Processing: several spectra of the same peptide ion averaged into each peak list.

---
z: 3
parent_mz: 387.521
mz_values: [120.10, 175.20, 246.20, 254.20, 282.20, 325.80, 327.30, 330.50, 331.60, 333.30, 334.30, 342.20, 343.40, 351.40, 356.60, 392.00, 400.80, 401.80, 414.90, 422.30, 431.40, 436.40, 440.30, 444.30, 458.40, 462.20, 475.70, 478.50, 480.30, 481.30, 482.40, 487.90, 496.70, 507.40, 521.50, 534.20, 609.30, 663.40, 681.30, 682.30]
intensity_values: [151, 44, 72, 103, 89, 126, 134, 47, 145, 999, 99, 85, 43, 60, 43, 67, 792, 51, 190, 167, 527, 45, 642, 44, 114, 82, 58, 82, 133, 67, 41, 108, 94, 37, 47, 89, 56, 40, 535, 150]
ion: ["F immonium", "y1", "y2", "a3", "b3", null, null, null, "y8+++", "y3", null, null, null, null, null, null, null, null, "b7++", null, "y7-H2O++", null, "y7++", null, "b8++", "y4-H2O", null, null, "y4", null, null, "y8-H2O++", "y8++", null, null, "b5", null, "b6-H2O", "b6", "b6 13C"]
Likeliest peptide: E[-18.0106]GLDHFFSAR (secure)
Mods: cyclisation to pyroglutamate on E1
Formula: C53H73N15O15
Monoisotopic mass: 1159.5411 Da
Taxon: Escherichia coli

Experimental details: This sample is of Escherichia coli origin. Fragmentation = CID. Fragment tolerance: 0.5 m/z.